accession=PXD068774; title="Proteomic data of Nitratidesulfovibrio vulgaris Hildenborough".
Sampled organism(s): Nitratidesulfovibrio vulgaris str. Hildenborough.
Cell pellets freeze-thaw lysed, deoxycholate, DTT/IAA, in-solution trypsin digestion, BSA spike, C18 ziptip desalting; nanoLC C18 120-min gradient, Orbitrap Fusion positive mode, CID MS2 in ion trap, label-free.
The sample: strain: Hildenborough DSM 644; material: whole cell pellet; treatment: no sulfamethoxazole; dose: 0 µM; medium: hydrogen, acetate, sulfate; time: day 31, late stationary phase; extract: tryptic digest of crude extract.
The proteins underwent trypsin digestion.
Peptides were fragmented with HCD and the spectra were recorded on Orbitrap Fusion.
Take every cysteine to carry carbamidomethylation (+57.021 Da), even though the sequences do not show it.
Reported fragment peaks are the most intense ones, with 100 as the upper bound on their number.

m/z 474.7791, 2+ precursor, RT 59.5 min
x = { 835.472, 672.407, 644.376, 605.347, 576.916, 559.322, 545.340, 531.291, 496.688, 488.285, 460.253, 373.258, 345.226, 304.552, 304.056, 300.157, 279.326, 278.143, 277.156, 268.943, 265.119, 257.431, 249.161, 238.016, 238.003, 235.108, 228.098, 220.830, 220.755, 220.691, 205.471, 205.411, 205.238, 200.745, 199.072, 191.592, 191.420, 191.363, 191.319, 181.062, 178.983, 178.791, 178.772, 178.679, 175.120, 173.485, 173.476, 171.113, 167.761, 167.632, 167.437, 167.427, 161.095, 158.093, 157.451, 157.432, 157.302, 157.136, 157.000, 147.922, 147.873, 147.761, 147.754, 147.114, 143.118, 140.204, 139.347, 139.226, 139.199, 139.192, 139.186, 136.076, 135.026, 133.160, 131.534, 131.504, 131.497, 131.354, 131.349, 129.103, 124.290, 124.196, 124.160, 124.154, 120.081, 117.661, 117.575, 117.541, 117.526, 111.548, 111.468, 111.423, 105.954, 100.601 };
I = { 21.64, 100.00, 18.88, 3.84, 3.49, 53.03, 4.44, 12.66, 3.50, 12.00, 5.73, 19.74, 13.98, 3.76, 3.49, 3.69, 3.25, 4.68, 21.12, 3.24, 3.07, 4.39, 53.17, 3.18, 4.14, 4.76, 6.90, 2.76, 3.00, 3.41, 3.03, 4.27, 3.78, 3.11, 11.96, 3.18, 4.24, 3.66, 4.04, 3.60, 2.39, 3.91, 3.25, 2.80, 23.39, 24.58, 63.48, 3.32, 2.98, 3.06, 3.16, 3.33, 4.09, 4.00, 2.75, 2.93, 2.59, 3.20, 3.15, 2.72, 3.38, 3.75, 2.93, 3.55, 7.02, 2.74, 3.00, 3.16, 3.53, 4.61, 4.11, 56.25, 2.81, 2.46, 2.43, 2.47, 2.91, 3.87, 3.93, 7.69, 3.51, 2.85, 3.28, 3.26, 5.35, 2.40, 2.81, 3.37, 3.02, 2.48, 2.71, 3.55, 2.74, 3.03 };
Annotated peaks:
y1 +R	175.120
y3 +VV	373.258
y4 +D	488.285
y5 +A	559.322
y6 +L	672.407
y7 +Y	835.472
b2 +LY	277.156
y1-NH3	158.093
a2	249.161
LAD internal	300.157
imm(Y)	136.076
Suggested sequence: LYLADVVR
Chance of being right: 0.99
Modified residues: none
Theoretical neutral mass: 947.5440 Da
Mass error: -0.4 ppm
Explained intensity: 47%
Species: Nitratidesulfovibrio vulgaris
Neutral mass: 947.544 Da
Stretches of unproven order: none